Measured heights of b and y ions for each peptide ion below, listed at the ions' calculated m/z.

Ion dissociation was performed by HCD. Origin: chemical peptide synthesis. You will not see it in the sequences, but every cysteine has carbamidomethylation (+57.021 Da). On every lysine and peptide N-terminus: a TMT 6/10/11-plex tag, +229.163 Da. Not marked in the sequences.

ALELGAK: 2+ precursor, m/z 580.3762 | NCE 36
301.2073 73 b1+
376.2757 55 y1+
414.2914 48 b2+
447.3128 20 y2+
504.3343 70 y3+
543.3340 100 b3+
617.4184 67 y4+
656.4180 45 b4+
713.4395 31 b5+
746.4610 46 y5+
784.4766 27 b6+
859.5450 48 y6+

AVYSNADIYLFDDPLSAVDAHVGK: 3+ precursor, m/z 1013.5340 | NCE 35
301.2073 14 b1+
335.2159 6 y4++
370.7345 2 y5++
376.2757 24 y1+
400.2757 20 b2+
428.2479 3 y6++
433.2972 62 y2+
477.7821 4 y7++
513.3007 3 y8++
532.3656 40 y3+
556.8167 5 y9++
563.3391 16 b3+
613.3588 1 y10++
650.3711 10 b4+
661.8851 11 y11++
669.4245 26 y4+
719.3986 2 y12++
740.4617 27 y5+
764.4140 13 b5+
835.4511 10 b6+
855.4886 27 y6+
950.4781 100 b7+
954.5570 11 y7+
1025.5941 11 y8+
1063.5621 54 b8+
1112.6261 17 y9+
1225.7102 4 y10+
1226.6255 32 b9+
1322.7629 22 y11+
1339.7096 13 b10+
1437.7899 4 y12+
1486.7780 3 b11+
1552.8169 4 y13+
1601.8049 6 b12+
1699.8853 5 y14+
1716.8318 11 b13+

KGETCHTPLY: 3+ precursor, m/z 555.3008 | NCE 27
182.0812 4 y1+
295.1652 6 y2+
387.2497 1 b3++
392.2180 53 y3+
493.2657 6 y4+
517.7889 7 b5++
586.3184 42 b6++
636.8422 100 b7++
741.9106 2 b9++

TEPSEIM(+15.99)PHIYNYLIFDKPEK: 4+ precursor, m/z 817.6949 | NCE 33
331.2179 3 b1+
376.2757 15 y1+
460.2605 21 b2+
480.3181 100 y4++
537.8316 9 y5++
602.3711 15 y3+
611.3658 18 y6++
634.3131 38 b9++
644.3453 6 b4+
667.9078 18 y7++
690.8552 15 b10++
713.4066 9 y13+++
724.4499 21 y8++
745.7574 26 y14+++
772.3868 9 b11++
773.3879 47 b5+
805.9816 21 y9++
829.4083 9 b12++
832.4639 3 y16+++
863.0030 21 y10++
886.4719 24 b6+
889.4695 6 b18+++
910.9399 6 b13++
944.5347 65 y11++
959.6290 6 y4+
967.4820 6 b14++
1001.0767 24 y12++
1033.5073 26 b7+
1069.6062 3 y13++
1118.1326 12 y14++
1155.0717 3 b17++
1221.7244 6 y6+

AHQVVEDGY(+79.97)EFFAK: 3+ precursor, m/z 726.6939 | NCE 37
283.6660 88 b3++
301.2073 11 b1+
333.2003 62 b4++
376.2757 84 y1+
382.7345 21 b5++
438.2662 43 b2+
447.2558 11 b6++
447.3128 100 y2+
504.7692 19 b7++
533.2800 21 b8++
566.3248 55 b3+
594.3813 75 y3+
654.7948 21 b9++
665.3932 49 b4+
719.3161 15 b10++
741.4497 43 y4+
764.4617 31 b5+
792.8503 2 b11++
870.4922 21 y5+
893.5042 18 b6+
1008.5312 11 b7+
1065.5526 7 b8+
1170.5433 5 y7+
1285.5703 4 y8+

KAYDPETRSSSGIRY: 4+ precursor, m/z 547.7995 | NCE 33
182.0812 3 y1+
294.2177 1 b1++
329.7362 1 b2++
411.2679 2 b3++
468.7814 100 b4++
473.9380 2 b8+++
513.7700 32 y9++
517.3077 1 b5++
579.9772 3 b12+++
581.8290 20 b6++
595.3198 1 y5+
617.6719 2 b13+++
626.8177 55 y11++
769.3839 2 y7+

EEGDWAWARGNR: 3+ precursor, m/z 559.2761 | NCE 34
175.1190 13 y1+
287.1644 2 y5++
346.1833 7 y3+
359.2128 4 b1+
380.2041 3 y6++
415.7226 2 y7++
488.2554 4 b2+
508.7623 100 y8++
545.2769 4 b3+
594.7865 5 y10++
660.3038 36 b4+
665.8225 1 b9++
751.3547 6 b11++
846.3831 5 b5+
917.4202 6 b6+

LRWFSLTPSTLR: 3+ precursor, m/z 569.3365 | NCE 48
175.1190 100 y1+
250.1813 26 b2++
288.2030 11 y2+
343.2543 38 b1+
389.2507 10 y3+
416.7552 4 b4++
460.2712 28 b5++
476.2827 27 y4+
499.3554 16 b2+
516.8132 13 b6++
567.3371 9 b7++
573.3355 47 y5+
674.3832 7 y6+
685.4347 3 b3+
787.4672 21 y7+
832.5031 5 b4+
874.4993 16 y8+
919.5352 9 b5+
1021.5677 4 y9+
1032.6193 5 b6+
1133.6669 2 b7+
1207.6470 3 y10+

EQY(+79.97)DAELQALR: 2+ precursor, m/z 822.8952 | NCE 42
175.1190 100 y1+
288.2030 15 y2+
359.2128 45 b1+
487.2714 33 b2+
600.3828 37 y5+
729.4254 6 y6+
730.3010 9 b3+
800.4625 58 y7+
845.3280 47 b4+
915.4894 6 y8+
916.3651 20 b5+
1045.4077 38 b6+
1158.5190 11 y9+
1286.5776 4 y10+
1470.6715 3 b10+

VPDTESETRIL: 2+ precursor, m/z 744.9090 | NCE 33
329.2386 100 b1+
502.3347 24 y4+
541.3184 20 b3+
622.8196 16 b9++
679.3617 4 b10++
718.4094 8 y6+
771.4086 8 b5+
948.4996 16 y8+
987.4832 8 b7+
1160.5793 44 y10+

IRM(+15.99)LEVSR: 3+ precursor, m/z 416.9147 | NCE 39
175.1190 94 y1+
181.1133 3 y3++
250.1813 89 b2++
262.1510 46 y2+
302.1767 1 y5++
323.6990 3 b3++
343.2543 37 b1+
361.2194 100 y3+
444.7624 11 b5++
490.2620 76 y4+
494.2966 3 b6++
499.3554 1 b2+
603.3461 22 y5+

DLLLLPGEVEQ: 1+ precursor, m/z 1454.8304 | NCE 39
345.1971 12 b1+
458.2812 24 b2+
571.3653 61 b3+
658.3043 17 y6+
684.4493 100 b4+
771.3883 3 y7+
797.5334 63 b5+
951.6076 1 b7+
1080.6503 5 b8+
1179.7186 2 b9+
1308.7612 1 b10+

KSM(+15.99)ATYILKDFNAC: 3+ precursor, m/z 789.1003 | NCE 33
179.0485 100 y1+
250.0856 25 y2+
294.2177 9 b1++
337.7337 5 b2++
364.1285 7 y3+
411.2514 7 b3++
446.7700 15 b4++
497.2938 38 b5++
578.8254 56 b6++
587.4281 12 b1+
626.2239 5 y5+
635.3675 47 b7++
691.9095 16 b8++
870.5385 9 b9++
928.0519 6 b10++
983.4818 35 y6+
993.5803 7 b5+
1058.6077 7 b12++
1096.5658 35 y7+
1209.6499 16 y8+
1372.7133 9 y9+